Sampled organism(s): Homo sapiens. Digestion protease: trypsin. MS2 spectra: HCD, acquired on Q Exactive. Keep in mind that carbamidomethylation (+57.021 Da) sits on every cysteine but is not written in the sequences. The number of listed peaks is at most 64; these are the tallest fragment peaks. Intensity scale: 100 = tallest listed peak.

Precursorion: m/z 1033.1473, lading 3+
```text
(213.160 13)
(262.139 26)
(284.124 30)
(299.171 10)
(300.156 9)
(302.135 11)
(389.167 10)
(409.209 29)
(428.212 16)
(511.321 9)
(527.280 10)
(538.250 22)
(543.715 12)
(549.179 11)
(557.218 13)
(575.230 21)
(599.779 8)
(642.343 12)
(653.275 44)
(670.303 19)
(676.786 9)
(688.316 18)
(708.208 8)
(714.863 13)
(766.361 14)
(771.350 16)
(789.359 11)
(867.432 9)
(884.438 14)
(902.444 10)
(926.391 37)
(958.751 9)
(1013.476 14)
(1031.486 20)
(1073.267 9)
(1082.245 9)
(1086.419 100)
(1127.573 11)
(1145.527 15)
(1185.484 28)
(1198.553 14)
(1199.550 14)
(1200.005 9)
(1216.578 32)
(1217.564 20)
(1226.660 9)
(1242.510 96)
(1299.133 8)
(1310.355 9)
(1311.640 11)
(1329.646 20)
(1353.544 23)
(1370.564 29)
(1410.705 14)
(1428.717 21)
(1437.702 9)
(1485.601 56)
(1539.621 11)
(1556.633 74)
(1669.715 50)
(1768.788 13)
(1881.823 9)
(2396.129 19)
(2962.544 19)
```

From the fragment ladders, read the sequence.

Given a precursor m/z of 1033.1473 and a charge of 3+, the neutral mass equals 3096.420 Da.

From a start of water plus a proton (19.018), the y ions read from the C-terminal end:
y2 262.139: +243.121 = tentatively D + K, or R + S, order unknown
y3 409.209: +147.070 = F
y4 538.250: +129.041 = E
y5 653.275: +115.025 = D
y6 766.361: +113.086 = L/I
y7 926.391: +160.030 = C(+57.02)
y8 1086.419: +160.028 = C(+57.02)
y9 1185.484: +99.065 = V
y10 1242.510: +57.026 = G
y11 1370.564: +128.054 = Q
y12 1485.601: +115.037 = D
y13 1556.633: +71.032 = A
y14 1669.715: +113.082 = L/I
y15 1768.788: +99.073 = V
Taking the last y ion from MH+ leaves 1328.64 = a stretch that the mass alone does not identify

b ladder as read from the N-terminus, with a proton (1.007) as the base:
b 302.135: +301.128 = a stretch that the mass alone does not identify
b 389.167: +87.032 = S
b 575.230: +186.063 = tentatively W, or A + D, or E + G, order unknown
b 688.316: +113.086 = L/I
b 789.359: +101.043 = T
b 902.444: +113.085 = L/I
b 1031.486: +129.042 = E
b 1145.527: +114.041 = perhaps N, or G + G
b 1216.578: +71.051 = A
b 1329.646: +113.068 = L/I
b 1428.717: +99.071 = V

These singly charged ions give only part of the sequence: [301.128 Da]S[186.063 Da]LTLE[114.041 Da]ALVLADQGVCCLDEF[243.121 Da]. Any L could be I.

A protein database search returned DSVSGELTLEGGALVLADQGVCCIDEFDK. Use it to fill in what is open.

301.128: DSV, 301.127 by calculation
186.063: GE, 186.064 by calculation
114.041: GG, 114.043 by calculation
243.121: DK, 243.122 by calculation
Whole peptide: calculated 3096.427 Da, measured 3096.420.

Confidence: 0.99
Identified fragments: 213.160 -> int LV, 262.139 -> y2, 284.124 -> b3-H2O, 299.171 -> int GGAL, 300.156 -> int GEL, 302.135 -> b3, 389.167 -> b4, 409.209 -> y3, 428.212 -> int LADQ, 538.250 -> y4, 543.715 -> y8(2+), 549.179 -> int CCID, 557.218 -> b6-H2O, 575.230 -> b6, 653.275 -> y5, 670.303 -> b7-H2O, 676.786 -> y11-H2O(2+), 688.316 -> b7, 766.361 -> y6, 771.350 -> b8-H2O, 789.359 -> b8, 884.438 -> b9-H2O, 902.444 -> b9, 926.391 -> y7, 1013.476 -> b10-H2O, 1031.486 -> b10, 1086.419 -> y8, 1145.527 -> b12, 1185.484 -> y9, 1198.553 -> b13-H2O, 1199.550 -> b13-H2O+i, 1216.578 -> b13, 1242.510 -> y10, 1311.640 -> b14-H2O, 1329.646 -> b14, 1353.544 -> y11-NH3, 1370.564 -> y11, 1410.705 -> b15-H2O, 1428.717 -> b15, 1485.601 -> y12, 1539.621 -> y13-NH3, 1556.633 -> y13, 1669.715 -> y14, 1768.788 -> y15